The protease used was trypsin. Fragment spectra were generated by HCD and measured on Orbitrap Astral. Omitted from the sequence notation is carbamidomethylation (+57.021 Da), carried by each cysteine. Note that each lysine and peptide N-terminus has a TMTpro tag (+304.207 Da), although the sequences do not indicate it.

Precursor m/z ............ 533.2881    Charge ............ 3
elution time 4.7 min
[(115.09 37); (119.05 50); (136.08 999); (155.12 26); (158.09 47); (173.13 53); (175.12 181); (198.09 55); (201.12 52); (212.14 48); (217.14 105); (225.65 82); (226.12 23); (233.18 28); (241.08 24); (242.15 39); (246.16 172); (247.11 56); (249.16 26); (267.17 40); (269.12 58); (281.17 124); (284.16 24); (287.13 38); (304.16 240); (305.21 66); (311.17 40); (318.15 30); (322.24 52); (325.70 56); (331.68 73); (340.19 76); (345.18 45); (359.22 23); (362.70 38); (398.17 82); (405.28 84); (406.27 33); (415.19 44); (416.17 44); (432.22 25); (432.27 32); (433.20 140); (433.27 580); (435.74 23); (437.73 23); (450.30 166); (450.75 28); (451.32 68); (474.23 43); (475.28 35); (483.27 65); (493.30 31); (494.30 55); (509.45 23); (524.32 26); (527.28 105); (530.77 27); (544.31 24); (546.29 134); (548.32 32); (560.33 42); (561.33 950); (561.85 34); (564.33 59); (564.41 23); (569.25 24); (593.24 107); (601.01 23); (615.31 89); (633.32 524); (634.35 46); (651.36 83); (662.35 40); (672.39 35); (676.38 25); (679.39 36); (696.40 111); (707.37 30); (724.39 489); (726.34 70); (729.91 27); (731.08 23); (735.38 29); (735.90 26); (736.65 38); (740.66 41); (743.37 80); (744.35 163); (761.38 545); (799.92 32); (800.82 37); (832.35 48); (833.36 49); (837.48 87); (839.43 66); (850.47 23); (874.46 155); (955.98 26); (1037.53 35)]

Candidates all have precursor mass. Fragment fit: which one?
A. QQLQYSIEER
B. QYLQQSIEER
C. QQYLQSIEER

Candidate C, QQYLQSIEER. Series b and y, matched ions: 8 for A, 8 for B and 13 for C.

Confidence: 0.99
Annotation:
175.12 y1
304.16 y2
433.20 y3
546.29 y4
633.32 y5
761.38 y6
874.46 y7
437.73 y7++
1037.53 y8
433.27 b1
561.33 b2
724.39 b3
837.48 b4
158.09 y1-NH3
287.13 y2-NH3
415.19 y3-H2O
416.17 y3-NH3
615.31 y5-H2O
743.37 y6-H2O
744.35 y6-NH3
544.31 b2-NH3
707.37 b3-NH3
405.28 a1
696.40 a3
527.28 precursor-H2O+++
242.15 internal LQ
136.08 Y immonium
305.21 tag ion